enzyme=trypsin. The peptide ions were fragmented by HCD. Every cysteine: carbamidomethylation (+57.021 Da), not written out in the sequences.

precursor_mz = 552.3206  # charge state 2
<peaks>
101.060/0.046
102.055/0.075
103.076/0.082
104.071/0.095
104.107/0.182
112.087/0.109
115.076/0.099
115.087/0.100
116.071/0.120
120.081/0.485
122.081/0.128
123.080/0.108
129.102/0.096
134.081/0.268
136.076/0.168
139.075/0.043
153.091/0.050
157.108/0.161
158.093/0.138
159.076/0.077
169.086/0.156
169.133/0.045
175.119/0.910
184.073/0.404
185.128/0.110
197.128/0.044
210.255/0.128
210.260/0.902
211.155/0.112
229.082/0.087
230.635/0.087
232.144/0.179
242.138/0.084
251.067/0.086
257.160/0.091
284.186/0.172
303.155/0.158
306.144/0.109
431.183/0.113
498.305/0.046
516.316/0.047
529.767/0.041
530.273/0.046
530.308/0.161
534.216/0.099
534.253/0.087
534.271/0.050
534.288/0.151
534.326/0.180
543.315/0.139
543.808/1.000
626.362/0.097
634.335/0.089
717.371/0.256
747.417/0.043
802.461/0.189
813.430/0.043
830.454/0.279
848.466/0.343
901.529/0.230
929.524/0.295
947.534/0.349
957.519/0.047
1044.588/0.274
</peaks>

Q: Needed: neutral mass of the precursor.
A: Subtract 1.00728 from the m/z and multiply the result by 2: 1102.627 Da.

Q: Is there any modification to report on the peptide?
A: No.

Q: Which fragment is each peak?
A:
- 175.119: y(1)
- 634.335: y(5)
- 747.417: y(6)
- 848.466: y(7)
- 947.534: y(8)
- 717.371: b(6)
- 830.454: b(7)
- 929.524: b(8)
- 157.108: y(1)-H2O
- 158.093: y(1)-NH3
- 257.160: y(2)-NH3
- 530.273: y(4)-NH3
- 813.430: b(7)-NH3
- 802.461: a(7)
- 901.529: a(8)
- 543.315: p-H2O 2+
- 543.808: p-NH3 2+
- 112.087: imm(R-NH3)

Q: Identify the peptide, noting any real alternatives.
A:
1) RVTLSCLVR [99%]

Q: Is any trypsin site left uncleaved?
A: 1 altogether: after R1.

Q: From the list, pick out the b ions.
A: b6, b7 and b8.

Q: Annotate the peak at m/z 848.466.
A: You are looking at y(7) at m/z 848.466, which corresponds to the last 7 residues (TLSCLVR), charge 1+.